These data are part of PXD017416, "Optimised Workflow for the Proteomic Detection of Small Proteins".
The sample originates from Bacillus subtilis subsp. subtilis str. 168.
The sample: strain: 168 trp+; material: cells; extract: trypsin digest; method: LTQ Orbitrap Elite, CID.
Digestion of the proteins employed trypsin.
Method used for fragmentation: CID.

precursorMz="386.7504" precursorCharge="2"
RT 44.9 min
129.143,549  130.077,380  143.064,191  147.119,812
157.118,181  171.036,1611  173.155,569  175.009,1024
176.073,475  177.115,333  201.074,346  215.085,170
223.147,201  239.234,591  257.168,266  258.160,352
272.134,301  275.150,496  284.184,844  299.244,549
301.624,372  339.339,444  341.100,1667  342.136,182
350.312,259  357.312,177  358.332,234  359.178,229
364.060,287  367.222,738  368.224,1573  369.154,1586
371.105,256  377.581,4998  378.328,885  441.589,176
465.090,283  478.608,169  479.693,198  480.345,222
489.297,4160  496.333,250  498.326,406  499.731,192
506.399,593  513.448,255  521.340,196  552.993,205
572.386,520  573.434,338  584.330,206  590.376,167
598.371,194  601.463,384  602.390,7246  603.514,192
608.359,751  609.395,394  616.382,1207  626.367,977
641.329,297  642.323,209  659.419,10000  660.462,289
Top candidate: IGLTIQK
Posterior probability: 95%
Molecular formula: C35H65N9O10; Theoretical neutral mass: 771.4854 Da; Mass error: +1.0 ppm; Backbone bonds with an ion: 5 of 6; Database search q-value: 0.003; Protein: Peptide chain release factor 1 (prfA, P45872); Position in protein: 320-326; Taxon: Bacillus subtilis; Observed mass: 771.486 Da; Stretches of unproven order: T4-I5
Interpreted peaks:
* 489.297 = y4
* 602.390 = y5
* 659.419 = y6
* 498.326 = b5
* 626.367 = b6
* 367.222 = b4-H2O
* 608.359 = b6-H2O